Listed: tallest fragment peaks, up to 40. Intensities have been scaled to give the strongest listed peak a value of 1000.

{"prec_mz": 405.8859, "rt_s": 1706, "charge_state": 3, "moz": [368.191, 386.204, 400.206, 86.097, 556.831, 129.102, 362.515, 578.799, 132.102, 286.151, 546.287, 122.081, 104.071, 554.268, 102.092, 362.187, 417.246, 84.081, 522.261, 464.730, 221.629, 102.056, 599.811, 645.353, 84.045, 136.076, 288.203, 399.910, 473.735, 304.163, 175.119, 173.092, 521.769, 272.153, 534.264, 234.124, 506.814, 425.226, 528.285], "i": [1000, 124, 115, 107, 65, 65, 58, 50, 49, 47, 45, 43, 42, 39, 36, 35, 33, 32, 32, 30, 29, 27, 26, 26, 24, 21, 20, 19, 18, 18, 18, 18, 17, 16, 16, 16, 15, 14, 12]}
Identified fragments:
ion	m/z
y1	132.102
y2	288.203
y3	417.246
y4	546.287
y5	645.353
b2	286.151
b3(2+)	221.629
b6(2+)	400.206
b7(2+)	464.730
b3-17	425.226
b4-17	554.268
b8-17(2+)	534.264
E-18 immonium	84.045
L/I immonium	86.097
E immonium	102.056
Likeliest peptide: REREVEERL
Assignment confidence: 99%
Calculated mass: 1214.6367 Da; Precursor mass error: -0.7 ppm; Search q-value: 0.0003; Observed mass: 1214.636 Da; Order not fixed by the main ion series: R1-E2

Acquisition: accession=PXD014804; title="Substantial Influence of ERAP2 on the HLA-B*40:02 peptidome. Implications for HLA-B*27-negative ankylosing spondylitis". This sample is of Homo sapiens origin. Experimental condition: strain: HMy2.C1R transfected with HLA-B*40:02; material: B lymphoblastoid cells; extract: HLA class I-bound peptides (W6/32 immunoaffinity, acid elution). These are peptides measured without any protease digest. Spectra were acquired by HCD fragmentation; the instrument was Q Exactive.